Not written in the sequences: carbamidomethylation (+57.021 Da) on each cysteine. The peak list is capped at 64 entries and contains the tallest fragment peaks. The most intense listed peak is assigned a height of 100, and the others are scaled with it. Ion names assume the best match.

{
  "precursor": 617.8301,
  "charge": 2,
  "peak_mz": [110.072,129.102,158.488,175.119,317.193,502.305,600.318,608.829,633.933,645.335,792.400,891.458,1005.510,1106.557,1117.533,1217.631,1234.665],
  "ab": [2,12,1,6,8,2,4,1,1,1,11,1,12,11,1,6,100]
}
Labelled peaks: 175.119 y(1), 645.335 y(5), 792.400 y(6), 1005.510 y(8), 1106.557 y(9), 608.829 prec-H2O²⁺
Match: KTNVFNEQVR
Match confidence: 0.99
Alternative assignments: -
Mods: none; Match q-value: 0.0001; Source protein: Cell division protein FtsX (ftsX, P0AC30); Position in protein: 48-57

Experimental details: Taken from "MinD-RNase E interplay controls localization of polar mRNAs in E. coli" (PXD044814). Sample source (organism): Escherichia coli. Experimental condition: strain: chi1488 (minicell-producing); material: minicells (cell poles); extract: anti-GFP pull-down of MS2-GFP-bound RNA, on-bead tryptic digest. For digestion, trypsin was used. Recorded on Q Exactive Plus. Charge deconvolution was applied to those fragments whose charge was readable.